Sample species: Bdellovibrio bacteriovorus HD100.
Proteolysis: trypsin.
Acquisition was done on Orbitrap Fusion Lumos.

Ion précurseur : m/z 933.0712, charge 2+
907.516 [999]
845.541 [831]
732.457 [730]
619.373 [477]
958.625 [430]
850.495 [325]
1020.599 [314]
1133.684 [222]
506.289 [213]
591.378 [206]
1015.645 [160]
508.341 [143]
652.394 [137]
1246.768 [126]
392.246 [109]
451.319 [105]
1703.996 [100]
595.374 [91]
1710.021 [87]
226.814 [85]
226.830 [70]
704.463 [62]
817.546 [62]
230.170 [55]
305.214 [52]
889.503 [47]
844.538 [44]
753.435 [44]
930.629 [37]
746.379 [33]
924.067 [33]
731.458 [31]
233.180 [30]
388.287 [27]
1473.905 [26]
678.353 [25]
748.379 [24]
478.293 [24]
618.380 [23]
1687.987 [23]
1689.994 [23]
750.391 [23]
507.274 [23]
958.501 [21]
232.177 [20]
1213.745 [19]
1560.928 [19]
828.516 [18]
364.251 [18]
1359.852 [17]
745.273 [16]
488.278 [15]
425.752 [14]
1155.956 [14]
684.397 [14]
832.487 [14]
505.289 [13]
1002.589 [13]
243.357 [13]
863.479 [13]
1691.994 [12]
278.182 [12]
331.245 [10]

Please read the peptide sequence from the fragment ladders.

At charge 2+, a precursor m/z of 933.0712 gives a neutral mass of 1864.128 Da.

Start at 19.018 (water plus a proton) and follow the y series from the C-terminus:
y1 451.319: +432.301 = K(+304.21)
y2 508.341: +57.022 = G
y3 595.374: +87.033 = S
y4 652.394: +57.020 = G
y5 753.435: +101.041 = T
y6 850.495: +97.060 = P
y7 907.516: +57.021 = G
y8 1020.599: +113.083 = L/I
y9 1133.684: +113.085 = L/I
y10 1246.768: +113.084 = L/I
y11 1359.852: +113.084 = L/I
y12 1473.905: +114.053 = N
Step from the final y ion to the whole peptide (MH+): 391.23 = S with the terminal +304.21

b-ion ladder, read starting at the N-terminus, from a single proton (1.007):
b1 392.246: +391.239 = S with the terminal +304.21
b2 506.289: +114.043 = N
b3 619.373: +113.084 = L/I
b4 732.457: +113.084 = L/I
b5 845.541: +113.084 = L/I
b6 958.625: +113.084 = L/I
b7 1015.645: +57.020 = G
b9 1213.745: +198.100 = possibly P + T (order not shown)

Result: [TMTpro]-SNILLIGPTGSGK[TMTpro], 1864.128 Da (calculated). The mass differences alone cannot distinguish L from I.

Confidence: firm, 99%
Fragment matches:
- tag ion, 305.214
- a(1), 364.251
- b(1), 392.246
- y(6)²⁺, 425.752
- y(1), 451.319
- a(2), 478.293
- b(2)-H2O, 488.278
- b(2), 506.289
- y(2), 508.341
- a(3), 591.378
- y(3), 595.374
- b(3), 619.373
- y(4), 652.394
- a(4), 704.463
- b(4), 732.457
- y(5), 753.435
- a(5), 817.546
- b(5)-NH3, 828.516
- y(6)-H2O, 832.487
- b(5), 845.541
- y(6), 850.495
- y(7)-H2O, 889.503
- y(7), 907.516
- parent-H2O²⁺, 924.067
- a(6), 930.629
- b(6), 958.625
- y(8)-H2O, 1002.589
- b(7), 1015.645
- y(8), 1020.599
- y(9), 1133.684
- b(9), 1213.745
- y(10), 1246.768
- y(11), 1359.852
- y(12), 1473.905